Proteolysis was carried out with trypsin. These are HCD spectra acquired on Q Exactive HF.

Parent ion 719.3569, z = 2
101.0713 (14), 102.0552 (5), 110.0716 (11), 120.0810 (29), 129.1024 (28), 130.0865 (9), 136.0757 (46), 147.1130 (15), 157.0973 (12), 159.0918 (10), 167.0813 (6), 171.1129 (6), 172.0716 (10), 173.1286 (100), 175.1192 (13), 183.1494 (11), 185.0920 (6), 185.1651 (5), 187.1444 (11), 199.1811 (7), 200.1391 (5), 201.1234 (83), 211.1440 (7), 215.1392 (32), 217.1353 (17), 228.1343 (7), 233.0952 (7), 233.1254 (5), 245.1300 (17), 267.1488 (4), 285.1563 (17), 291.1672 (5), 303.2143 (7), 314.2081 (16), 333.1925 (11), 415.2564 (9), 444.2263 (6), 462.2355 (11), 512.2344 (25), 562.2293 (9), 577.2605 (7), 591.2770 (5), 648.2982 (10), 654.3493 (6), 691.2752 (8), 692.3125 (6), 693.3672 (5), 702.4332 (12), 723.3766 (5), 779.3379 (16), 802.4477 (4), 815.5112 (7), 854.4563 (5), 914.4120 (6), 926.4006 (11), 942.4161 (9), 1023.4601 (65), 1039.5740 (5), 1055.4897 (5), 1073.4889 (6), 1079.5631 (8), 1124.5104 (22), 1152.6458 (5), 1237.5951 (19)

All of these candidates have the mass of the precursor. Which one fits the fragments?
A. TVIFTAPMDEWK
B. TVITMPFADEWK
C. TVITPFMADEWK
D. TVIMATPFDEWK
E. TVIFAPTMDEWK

The answer is C. Ion matches (b and y): 8 for A, 12 for B, 14 for C, 8 for D and 8 for E.

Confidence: 99%
Fragment assignments: a2 = 173.13 | b2 = 201.12 | y8 = 1023.46 | internal-IT = 215.14 | imm F = 120.08 | y1-H2O = 129.10 | y8^2 = 512.23 | y9 = 1124.51 | y10 = 1237.60 | internal-PF = 245.13 | internal-PF-CO = 217.14 | b3 = 314.21 | y6 = 779.34 | y1 = 147.11 | y3 = 462.24 | internal-IT-CO = 187.14 | y7 = 926.40 | y2 = 333.19 | imm W = 159.09 | y5 = 648.30 | y1-NH3 = 130.09 | internal-PFMAD = 562.23 | b4 = 415.26 | internal-PFMADE = 691.28 | y4 = 577.26 | y3-H2O = 444.23 | imm E = 102.06